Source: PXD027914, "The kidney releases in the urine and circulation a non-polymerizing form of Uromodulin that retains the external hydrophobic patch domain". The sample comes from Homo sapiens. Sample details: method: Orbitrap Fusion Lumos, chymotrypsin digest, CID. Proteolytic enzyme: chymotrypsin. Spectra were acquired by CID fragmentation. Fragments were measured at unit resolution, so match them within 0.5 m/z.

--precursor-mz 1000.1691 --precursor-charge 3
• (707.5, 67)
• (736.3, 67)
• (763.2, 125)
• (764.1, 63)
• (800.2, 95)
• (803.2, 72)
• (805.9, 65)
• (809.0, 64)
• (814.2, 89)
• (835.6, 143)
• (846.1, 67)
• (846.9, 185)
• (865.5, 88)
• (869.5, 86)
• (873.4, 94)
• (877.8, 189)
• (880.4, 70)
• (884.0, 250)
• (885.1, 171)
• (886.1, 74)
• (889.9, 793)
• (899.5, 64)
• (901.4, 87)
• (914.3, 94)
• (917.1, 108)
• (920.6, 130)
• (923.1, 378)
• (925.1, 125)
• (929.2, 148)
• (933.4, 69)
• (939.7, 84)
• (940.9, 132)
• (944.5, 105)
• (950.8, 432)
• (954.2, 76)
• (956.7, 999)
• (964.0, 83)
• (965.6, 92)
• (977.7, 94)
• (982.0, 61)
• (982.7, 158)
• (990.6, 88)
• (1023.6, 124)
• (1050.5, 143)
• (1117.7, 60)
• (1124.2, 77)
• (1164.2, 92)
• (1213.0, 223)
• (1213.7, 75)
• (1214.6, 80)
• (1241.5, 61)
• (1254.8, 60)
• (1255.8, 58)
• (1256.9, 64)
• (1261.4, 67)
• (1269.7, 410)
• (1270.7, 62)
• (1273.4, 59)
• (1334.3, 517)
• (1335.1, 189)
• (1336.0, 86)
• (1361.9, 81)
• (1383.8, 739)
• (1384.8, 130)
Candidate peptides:
#1 ELEADEREPTESTQ(+0.98)QLNKPEVLEVTL, probability 0.65
Observed mass: 2997.485 Da
Identified fragments: 889.9 is b23³⁺, 899.5 is y8, 920.6 is b16-H2O²⁺, 923.1 is b24³⁺, 944.5 is a8, 956.7 is b25³⁺ or y17-H2O²⁺, 965.6 is y17²⁺, 977.7 is b17-H2O²⁺, 1050.5 is b18²⁺, 1254.8 is y11, 1255.8 is y11+i, 1269.7 is b22²⁺, 1334.3 is b23²⁺, 1383.8 is b24²⁺